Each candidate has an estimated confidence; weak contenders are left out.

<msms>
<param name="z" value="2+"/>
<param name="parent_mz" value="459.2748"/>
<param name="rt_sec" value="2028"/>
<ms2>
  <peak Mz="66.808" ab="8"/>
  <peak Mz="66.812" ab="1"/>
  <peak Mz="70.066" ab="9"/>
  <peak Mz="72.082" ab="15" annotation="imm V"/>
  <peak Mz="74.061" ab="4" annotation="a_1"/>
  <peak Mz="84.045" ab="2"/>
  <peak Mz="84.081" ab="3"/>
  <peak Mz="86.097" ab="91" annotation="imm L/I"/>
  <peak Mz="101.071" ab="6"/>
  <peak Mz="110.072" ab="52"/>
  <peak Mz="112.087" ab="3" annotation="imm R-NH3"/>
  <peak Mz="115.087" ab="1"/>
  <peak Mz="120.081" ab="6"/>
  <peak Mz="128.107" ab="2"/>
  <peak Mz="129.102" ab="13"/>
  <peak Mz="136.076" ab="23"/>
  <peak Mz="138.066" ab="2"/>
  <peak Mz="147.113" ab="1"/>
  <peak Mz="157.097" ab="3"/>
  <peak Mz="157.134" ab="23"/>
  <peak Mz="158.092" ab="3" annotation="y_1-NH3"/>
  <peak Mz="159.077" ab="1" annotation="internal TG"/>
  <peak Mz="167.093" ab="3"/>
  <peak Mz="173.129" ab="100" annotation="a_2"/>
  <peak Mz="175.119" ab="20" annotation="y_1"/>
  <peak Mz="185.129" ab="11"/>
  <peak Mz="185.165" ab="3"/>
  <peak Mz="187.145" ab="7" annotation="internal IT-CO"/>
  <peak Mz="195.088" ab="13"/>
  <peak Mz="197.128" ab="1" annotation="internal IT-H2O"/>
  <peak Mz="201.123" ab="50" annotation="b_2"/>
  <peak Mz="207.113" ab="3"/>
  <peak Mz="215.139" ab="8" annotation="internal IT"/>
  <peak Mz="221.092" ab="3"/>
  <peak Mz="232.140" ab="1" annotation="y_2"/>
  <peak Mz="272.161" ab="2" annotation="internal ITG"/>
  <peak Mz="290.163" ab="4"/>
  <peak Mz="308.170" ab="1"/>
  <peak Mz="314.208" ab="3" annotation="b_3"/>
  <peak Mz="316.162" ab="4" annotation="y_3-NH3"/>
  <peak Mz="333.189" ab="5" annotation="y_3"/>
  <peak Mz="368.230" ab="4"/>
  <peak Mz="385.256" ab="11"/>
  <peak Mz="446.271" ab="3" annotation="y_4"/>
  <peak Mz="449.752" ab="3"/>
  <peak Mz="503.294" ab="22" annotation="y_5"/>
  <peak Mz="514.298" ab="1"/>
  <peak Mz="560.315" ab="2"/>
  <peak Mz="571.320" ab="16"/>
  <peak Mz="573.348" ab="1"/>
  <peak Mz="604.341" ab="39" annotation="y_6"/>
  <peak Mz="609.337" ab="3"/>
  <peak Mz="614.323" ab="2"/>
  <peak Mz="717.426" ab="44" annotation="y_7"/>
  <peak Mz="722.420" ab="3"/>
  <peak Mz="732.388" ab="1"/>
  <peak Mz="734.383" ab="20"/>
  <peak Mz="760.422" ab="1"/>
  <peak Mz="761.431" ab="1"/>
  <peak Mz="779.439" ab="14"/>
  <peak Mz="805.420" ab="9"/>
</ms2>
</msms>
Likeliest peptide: TVITGITGR, firm, 99%
Mods: none; Error: +0.9 ppm; Intensity explained: 60%; Organism: Myxococcus xanthus

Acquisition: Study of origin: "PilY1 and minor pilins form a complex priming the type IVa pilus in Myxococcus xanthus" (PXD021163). Taxonomy: Myxococcus xanthus DK 1622. The sample: strain: DK1622 derivative. The digest was prepared with trypsin. Measurements were performed with Q Exactive as the instrument.